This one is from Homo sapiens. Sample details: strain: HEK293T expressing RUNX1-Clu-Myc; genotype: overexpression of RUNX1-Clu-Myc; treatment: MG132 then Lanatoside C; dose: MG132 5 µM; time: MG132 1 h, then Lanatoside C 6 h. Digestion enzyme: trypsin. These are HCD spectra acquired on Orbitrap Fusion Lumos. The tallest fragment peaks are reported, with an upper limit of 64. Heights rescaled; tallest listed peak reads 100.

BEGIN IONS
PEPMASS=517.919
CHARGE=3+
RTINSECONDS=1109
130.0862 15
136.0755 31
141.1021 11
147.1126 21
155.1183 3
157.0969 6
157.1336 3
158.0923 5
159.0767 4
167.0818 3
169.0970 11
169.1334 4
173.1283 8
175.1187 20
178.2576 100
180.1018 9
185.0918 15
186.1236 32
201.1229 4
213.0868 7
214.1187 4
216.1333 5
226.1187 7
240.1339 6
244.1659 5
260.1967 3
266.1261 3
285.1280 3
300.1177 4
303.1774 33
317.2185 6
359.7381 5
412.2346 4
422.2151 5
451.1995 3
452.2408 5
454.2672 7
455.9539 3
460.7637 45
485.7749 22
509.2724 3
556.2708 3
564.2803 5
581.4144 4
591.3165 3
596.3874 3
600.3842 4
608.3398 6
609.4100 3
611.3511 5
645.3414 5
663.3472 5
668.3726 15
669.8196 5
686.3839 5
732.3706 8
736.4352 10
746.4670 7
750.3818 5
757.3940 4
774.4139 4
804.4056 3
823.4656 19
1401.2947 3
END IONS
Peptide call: NVDSSGNKSVLM(+15.99)ER - high
Modified residues: oxidation on M12
Elemental formula: C61H106N20O25S
Monoisotopic mass: 1550.7359 Da
Share of listed intensity explained: 16%
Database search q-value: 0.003
Taxon: Homo sapiens
Order taken from the database: N1-V2, D3-K8, M12-E13
Fragment annotation: 186.1236 (a2); 175.1187 (y1); 732.3706 (y6-H2O); 669.8196 (y12²⁺); 686.3839 (y6-CH4SO); 645.3414 (y5-H2O); 750.3818 (y6); 564.2803 (y4); 158.0923 (y1-NH3); 663.3472 (y5); 214.1187 (b2); 451.1995 (y3)